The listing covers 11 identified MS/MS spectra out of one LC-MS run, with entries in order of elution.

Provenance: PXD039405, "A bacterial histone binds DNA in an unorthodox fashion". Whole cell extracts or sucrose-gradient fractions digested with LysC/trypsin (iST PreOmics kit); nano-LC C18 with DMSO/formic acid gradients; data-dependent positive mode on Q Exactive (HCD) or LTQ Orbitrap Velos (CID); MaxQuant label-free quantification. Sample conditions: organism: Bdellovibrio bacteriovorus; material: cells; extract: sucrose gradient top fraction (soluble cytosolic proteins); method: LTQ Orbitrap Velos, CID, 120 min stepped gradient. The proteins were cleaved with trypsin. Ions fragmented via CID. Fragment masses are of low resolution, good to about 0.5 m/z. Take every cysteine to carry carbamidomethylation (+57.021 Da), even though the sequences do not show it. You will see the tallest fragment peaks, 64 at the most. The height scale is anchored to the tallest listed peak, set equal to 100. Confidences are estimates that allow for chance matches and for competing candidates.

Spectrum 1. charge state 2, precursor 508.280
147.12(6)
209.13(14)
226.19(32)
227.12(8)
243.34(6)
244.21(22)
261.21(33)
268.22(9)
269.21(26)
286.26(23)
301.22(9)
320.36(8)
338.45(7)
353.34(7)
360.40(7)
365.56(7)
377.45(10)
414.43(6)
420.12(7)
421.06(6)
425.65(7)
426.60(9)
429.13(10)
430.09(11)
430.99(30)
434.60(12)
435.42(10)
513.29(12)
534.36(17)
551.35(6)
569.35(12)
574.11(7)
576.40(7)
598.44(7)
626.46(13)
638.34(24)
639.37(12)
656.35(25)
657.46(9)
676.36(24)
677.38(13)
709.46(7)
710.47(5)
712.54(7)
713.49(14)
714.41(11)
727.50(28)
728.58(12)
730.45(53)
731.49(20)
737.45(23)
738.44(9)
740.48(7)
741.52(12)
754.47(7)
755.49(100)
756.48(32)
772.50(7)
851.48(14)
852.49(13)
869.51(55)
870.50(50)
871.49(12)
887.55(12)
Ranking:
#1 ERPVSSVNK [99%]
Theoretical neutral mass: 1014.5458 Da; Protein: Uncharacterized protein (Bd1904, Q6MLV0); Protein positions: 167-175; Residues whose order the peaks leave open: E1-R2, P3-V4
Assignments: b7 (755.49), b8 (869.51), y7 (730.45), y2 (261.21), b7 isotope (756.48), a7 (727.50), b2-NH3 (269.21), b6 (656.35), b6-H2O (638.34), b7-H2O (737.45), b2 (286.26), y2-NH3 (244.21), y7 isotope (731.49), y5 (534.36), b8-H2O (851.48), b5 (569.35), b2-H2O (268.22), b6 isotope (657.46), y3 (360.40), y7-H2O (712.54), y2-H2O (243.34), b5-H2O (551.35), y1 (147.12)

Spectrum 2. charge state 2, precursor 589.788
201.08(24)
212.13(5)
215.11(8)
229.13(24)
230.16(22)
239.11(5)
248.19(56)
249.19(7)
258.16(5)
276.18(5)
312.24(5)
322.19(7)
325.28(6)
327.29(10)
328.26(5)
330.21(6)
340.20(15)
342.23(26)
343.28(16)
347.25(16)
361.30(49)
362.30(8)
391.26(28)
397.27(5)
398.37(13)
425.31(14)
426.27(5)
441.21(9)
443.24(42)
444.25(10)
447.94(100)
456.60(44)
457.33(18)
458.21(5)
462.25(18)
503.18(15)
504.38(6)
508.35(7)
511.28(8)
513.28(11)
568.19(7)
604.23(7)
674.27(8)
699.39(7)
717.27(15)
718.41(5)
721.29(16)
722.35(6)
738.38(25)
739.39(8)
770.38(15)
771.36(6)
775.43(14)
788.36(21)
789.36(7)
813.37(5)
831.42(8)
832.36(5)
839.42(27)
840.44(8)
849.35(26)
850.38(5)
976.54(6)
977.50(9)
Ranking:
#1 AMHTYLAPM(+15.99)K [99%]
Theoretical neutral mass: 1177.5624 Da; Protein: Uroporphyrinogen decarboxylase (B9G79_02225, A0A1Z3N4R5); Protein positions: 291-300; Residues whose order the peaks leave open: A1-M2, M9-K10
Assignments: b8 2+ (443.24), y3 (391.26), y7 (839.42), y6 (738.38), b7 (788.36), y4 (462.25), b6 (717.27), b7-H2O (770.38), b3 (340.20), b4 (441.21), y7 isotope (840.44), y6 isotope (739.39), b5 (604.23), b3-H2O (322.19), b6-H2O (699.39), b7 isotope (789.36), b7-H2O isotope (771.36), y8 (976.54), b6 isotope (718.41), a3 (312.24), y2-H2O (276.18)

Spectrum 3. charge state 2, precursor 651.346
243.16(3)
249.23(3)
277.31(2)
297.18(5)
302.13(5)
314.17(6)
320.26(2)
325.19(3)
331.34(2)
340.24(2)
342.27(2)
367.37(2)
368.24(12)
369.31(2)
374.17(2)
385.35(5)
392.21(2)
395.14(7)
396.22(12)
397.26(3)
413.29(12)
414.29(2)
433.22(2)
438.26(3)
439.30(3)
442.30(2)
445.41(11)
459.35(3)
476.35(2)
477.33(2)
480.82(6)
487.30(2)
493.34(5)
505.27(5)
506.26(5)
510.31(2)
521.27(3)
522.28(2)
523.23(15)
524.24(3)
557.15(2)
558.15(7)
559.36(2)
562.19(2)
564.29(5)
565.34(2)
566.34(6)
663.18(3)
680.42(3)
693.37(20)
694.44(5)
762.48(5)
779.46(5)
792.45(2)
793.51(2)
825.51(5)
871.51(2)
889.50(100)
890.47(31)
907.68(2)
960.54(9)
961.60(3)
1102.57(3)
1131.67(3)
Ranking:
#1 VAGNAPVAVQM(+15.99)TK [99%]
Theoretical neutral mass: 1300.6809 Da; Protein: 3-hxdroxyacyl-CoA dehydrogenase (B9G79_05835, A0A1Z3N6K4); Protein positions: 210-222; Residues whose order the peaks leave open: V1-A2, G3-N4, Q10-K13
Assignments: y8 (889.50), y8 isotope (890.47), y6 (693.37), y4 (523.23), b5-NH3 (396.22), b5 (413.29), y8 2+ (445.41), y9 (960.54), a4 (314.17), y11 2+ (566.34), y9 2+ (480.82), b9 (779.46), b6-NH3 (493.34), y4-NH3 (506.26), b9-NH3 (762.48), y6 isotope (694.44), y4-H2O (505.27), b4-NH3 (325.19), y9 isotope (961.60), y4 isotope (524.24), b8 (680.42), b5-NH3 isotope (397.26), y11 (1131.67), b4 (342.27), b6 (510.31), y8-H2O (871.51), b5 isotope (414.29), y7 (792.45)

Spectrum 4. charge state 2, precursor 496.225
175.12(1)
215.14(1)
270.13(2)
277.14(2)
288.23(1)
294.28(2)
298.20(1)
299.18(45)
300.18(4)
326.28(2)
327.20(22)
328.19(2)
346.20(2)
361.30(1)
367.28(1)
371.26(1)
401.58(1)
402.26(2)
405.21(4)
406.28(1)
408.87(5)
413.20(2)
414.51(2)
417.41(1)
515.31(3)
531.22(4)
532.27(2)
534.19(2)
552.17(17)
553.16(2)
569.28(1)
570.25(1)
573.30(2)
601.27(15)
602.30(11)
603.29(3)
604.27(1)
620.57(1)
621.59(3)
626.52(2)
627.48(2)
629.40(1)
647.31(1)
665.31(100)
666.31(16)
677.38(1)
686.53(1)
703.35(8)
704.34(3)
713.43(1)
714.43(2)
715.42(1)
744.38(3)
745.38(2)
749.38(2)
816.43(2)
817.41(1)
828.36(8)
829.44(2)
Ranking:
#1 YYLEEM(+15.99)K [99%]
Theoretical neutral mass: 990.4368 Da; Protein: Uncharacterized protein (B9G79_08125, A0A1Z3N7T7); Protein positions: 261-267; Residues whose order the peaks leave open: M6-K7
Assignments: y5 (665.31), a2 (299.18), b2 (327.20), y4 (552.17), y5 isotope (666.31), y6 (828.36), y3-H2O (405.21), y4 isotope (553.16), y2-NH3 (277.14), y2 (294.28), y6 isotope (829.44)

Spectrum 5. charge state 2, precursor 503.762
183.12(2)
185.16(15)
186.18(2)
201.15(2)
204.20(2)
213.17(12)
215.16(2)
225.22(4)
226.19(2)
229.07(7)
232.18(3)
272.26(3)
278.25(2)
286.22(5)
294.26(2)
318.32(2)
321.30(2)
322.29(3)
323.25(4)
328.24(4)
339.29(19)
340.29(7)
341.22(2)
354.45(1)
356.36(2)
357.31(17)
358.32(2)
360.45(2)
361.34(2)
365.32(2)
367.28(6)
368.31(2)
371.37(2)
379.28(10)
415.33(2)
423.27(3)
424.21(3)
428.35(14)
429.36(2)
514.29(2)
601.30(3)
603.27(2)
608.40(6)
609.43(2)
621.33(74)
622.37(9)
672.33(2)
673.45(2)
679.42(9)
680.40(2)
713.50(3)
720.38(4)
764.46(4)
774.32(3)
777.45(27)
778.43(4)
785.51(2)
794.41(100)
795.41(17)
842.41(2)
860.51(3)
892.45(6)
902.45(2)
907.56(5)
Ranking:
#1 VIDADQAFK [99%]
Theoretical neutral mass: 1005.5131 Da; Protein: 4-hydroxyphenylpyruvate dioxygenase (Bd3543, Q6MHJ8); Protein positions: 86-94; Residues whose order the peaks leave open: none
Assignments: y7 (794.41), y7-NH3 (777.45), y7 isotope (795.41), a2 (185.16), b2 (213.17), y6 (679.42), y5 (608.40), y8 (907.56), y7-NH3 isotope (778.43), b3 (328.24), b7 (713.50), b8 (860.51), y2 (294.26), y5 isotope (609.43), b5 (514.29), y3 (365.32), b8-H2O (842.41), y6 isotope (680.40)

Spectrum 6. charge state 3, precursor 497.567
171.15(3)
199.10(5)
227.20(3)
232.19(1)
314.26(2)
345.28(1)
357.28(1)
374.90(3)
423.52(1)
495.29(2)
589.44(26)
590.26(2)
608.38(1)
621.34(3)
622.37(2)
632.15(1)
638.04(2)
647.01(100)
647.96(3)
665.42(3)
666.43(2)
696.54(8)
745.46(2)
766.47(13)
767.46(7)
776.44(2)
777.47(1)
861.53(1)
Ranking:
#1 VVDPLTYAHCCR [90%]
Theoretical neutral mass: 1489.6806 Da; Protein: Integral HD domain-containing protein (B9G79_07115, A0A1Z3N7E1); Protein positions: 25-36; Residues whose order the peaks leave open: P4-R12
Assignments: y10 2+ (647.01), y9 2+ (589.44), y11 2+ (696.54), b2 (199.10), a2 (171.15)

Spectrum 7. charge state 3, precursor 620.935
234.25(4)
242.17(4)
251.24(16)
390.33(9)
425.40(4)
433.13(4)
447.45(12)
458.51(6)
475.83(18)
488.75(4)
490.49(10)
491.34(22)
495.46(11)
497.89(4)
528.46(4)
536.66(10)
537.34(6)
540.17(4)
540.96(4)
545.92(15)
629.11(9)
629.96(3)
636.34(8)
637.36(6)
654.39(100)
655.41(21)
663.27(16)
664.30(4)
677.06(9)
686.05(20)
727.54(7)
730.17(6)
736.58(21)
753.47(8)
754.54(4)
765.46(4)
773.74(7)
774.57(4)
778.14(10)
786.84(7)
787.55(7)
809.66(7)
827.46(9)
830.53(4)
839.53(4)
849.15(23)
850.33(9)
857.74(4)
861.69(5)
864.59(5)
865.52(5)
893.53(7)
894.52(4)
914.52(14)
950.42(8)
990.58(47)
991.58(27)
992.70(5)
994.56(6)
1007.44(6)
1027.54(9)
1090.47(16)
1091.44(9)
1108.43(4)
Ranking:
#1 HSCDYWTGTVYTTNR [99%]
Theoretical neutral mass: 1859.7897 Da; Protein: AMP nucleosidase (B9G79_12580, A0A1Z3NA88); Protein positions: 147-161; Residues whose order the peaks leave open: H1-Y5, N14-R15
Assignments: y5 (654.39), y4 (491.34), y5 isotope (655.41), b12 2+ (736.58), b11 2+ (686.05), b7 2+ (475.83), b9-H2O (1090.47), b5 (663.27), b9-H2O 2+ (545.92), y8-H2O 2+ (447.45), b8-H2O 2+ (495.46), b13-H2O 2+ (778.14), b11-H2O 2+ (677.06), y3 (390.33), b9-H2O isotope (1091.44), y6 (753.47), y5-H2O (636.34), b7 (950.42), y8-H2O (893.53), b13 2+ (786.84), y9-H2O (994.56), b8 (1007.44), b5 isotope (664.30), b6 2+ (425.40), y6 isotope (754.54), b9 (1108.43)

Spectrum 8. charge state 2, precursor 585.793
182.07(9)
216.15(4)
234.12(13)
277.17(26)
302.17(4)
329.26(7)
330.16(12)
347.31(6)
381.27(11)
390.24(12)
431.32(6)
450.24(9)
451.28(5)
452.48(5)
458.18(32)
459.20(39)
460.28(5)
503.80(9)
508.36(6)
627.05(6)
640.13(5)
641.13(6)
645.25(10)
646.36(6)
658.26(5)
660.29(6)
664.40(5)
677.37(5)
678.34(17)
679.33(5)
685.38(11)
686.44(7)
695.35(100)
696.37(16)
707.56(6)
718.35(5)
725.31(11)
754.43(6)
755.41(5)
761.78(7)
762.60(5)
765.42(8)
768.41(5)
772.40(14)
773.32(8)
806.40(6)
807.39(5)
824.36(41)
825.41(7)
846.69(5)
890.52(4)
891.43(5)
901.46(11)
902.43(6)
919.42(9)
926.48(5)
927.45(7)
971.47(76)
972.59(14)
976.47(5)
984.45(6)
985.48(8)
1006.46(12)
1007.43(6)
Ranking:
#1 QAFELNSFSK [99%]
Theoretical neutral mass: 1169.5717 Da; Protein: Uncharacterized protein (B9G79_17210, A0A1Z3NCH5); Protein positions: 162-171; Residues whose order the peaks leave open: Q1-A2, L5-S7, S9-K10
Assignments: y6 (695.35), y8 (971.47), y7 (824.36), b4-NH3 (459.20), b4-H2O (458.18), y6-NH3 (678.34), y6 isotope (696.37), y8 isotope (972.59), b7-H2O (772.40), y2 (234.12), b9-H2O (1006.46), b3-NH3 (330.16), y3 (381.27), b6-H2O (685.38), b2-H2O (182.07), y4-H2O (450.24), b8-H2O (919.42), b3-H2O (329.26), y7 isotope (825.41), y7-H2O (806.40), y6-NH3 isotope (679.33), y6-H2O (677.37), b4-NH3 isotope (460.28), y2-H2O (216.15)

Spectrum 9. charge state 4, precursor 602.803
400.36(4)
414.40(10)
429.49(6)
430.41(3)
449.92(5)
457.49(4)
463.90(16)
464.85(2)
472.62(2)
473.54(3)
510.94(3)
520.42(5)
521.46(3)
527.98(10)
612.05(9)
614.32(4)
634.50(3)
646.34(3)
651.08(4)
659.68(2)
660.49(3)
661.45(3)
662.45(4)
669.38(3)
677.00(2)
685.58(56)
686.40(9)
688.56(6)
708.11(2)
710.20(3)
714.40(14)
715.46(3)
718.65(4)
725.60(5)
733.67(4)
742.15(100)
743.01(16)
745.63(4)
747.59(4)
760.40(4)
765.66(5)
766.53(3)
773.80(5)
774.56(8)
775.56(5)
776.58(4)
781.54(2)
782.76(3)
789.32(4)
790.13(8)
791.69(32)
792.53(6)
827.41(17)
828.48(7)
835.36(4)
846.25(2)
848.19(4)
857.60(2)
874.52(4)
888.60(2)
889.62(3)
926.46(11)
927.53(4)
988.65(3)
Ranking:
#1 MHPQYGLVIM(+15.99)NNHPNISDAIK [99%]
Theoretical neutral mass: 2407.1777 Da; Protein: HD family phosphohydrolase (B9G79_07580, A0A1Z3N7M0); Protein positions: 209-229; Residues whose order the peaks leave open: M1-G6, N11-H13, I16-K21
Assignments: y13 2+ (742.15), y12 2+ (685.58), y14 2+ (791.69), b7 (827.41), b8 2+ (463.90), b6 (714.40), b8 (926.46), y14 3+ (527.98), b7 2+ (414.40), y11 2+ (612.05), b7 isotope (828.48), b8 isotope (927.53), y7 (760.40), b6 isotope (715.46), y6 (646.34), y8 (857.60)

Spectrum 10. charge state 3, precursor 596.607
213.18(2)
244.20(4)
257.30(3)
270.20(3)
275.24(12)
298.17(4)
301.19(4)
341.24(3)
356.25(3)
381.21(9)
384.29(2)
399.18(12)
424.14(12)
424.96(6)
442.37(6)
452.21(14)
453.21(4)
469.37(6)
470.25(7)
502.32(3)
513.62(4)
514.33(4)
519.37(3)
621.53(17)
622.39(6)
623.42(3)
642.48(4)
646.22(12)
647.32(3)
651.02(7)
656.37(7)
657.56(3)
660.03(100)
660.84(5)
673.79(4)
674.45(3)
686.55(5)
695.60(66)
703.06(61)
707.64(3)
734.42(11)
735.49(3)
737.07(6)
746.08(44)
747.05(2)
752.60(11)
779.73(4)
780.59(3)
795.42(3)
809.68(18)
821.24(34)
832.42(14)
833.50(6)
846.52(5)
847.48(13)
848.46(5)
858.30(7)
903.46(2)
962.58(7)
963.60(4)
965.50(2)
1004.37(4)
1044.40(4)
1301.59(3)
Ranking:
#1 (-17.03)-QWTAWYHETDPDKK [99%]
Theoretical neutral mass: 1786.7951 Da; Residues whose order the peaks leave open: Q1-W2, Y6-H7, E8-D10, P11-D12
Assignments: y10 2+ (660.03), y11 2+ (695.60), y12 2+ (746.08), b13 2+ (821.24), b4-H2O (452.21), y7 (832.42), y2 (275.24), b3 (399.18), b3-H2O (381.21), b5 (656.37), y7 isotope (833.50), y4-H2O (469.37), b2 (298.17), y4 2+ (244.20), b10 (1301.59), a2 (270.20), y2-H2O (257.30), b5 isotope (657.56)

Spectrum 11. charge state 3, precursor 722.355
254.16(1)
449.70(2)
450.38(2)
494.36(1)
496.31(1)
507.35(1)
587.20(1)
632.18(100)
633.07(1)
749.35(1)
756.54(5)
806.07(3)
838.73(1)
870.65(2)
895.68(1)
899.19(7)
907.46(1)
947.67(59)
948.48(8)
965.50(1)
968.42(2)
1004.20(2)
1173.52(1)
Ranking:
#1 ASLPGEVIPQHEFYSYEAK [90%]
Theoretical neutral mass: 2164.0477 Da; Protein: D-alanine--D-alanine ligase (ddl, Q6MQ94); Protein positions: 240-258; Residues whose order the peaks leave open: A1-L3, I8-Q10, H11-K19
Assignments: y16 3+ (632.18), y16 2+ (947.67), y15 2+ (899.19), y12 2+ (756.54), y13 2+ (806.07), y14 2+ (870.65), y9 (1173.52)